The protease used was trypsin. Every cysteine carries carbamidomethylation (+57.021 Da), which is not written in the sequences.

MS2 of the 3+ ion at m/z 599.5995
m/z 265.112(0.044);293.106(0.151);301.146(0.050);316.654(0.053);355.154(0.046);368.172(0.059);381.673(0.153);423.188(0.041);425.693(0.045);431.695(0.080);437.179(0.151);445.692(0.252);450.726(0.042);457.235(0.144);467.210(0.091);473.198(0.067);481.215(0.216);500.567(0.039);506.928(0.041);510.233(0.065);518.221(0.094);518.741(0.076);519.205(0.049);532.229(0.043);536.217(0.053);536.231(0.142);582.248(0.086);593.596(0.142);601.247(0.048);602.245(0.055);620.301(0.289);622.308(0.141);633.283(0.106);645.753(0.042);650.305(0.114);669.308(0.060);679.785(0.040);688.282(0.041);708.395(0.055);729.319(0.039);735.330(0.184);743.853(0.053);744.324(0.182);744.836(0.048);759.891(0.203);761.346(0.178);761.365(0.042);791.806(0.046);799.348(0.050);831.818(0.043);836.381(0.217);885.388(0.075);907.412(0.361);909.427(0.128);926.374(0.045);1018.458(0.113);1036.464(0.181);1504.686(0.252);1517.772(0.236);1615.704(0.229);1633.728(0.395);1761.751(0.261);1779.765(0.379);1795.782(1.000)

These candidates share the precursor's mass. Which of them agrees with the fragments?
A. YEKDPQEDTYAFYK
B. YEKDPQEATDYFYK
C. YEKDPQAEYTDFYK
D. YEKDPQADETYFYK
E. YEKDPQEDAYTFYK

Candidate B, YEKDPQEATDYFYK. Matched b and y fragment ions: 10 for A, 15 for B, 10 for C, 9 for D and 10 for E.

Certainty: 0.99
Annotated peaks:
265.112,a2
293.106,b2
368.172,y5++
437.179,b7-NH3++
445.692,b7++
457.235,y3
481.215,b8++
518.221,b4-H2O
518.741,y8++
519.205,b4-NH3
536.231,b4
593.596,prec-H2O+++
620.301,y4
633.283,b5
679.785,y11-H2O++
735.330,y5
743.853,y12-H2O++
744.324,b12++
761.346,b6
836.381,y6
907.412,y7
1018.458,y8-H2O
1036.464,y8
1504.686,y12
1615.704,y13-H2O
1633.728,y13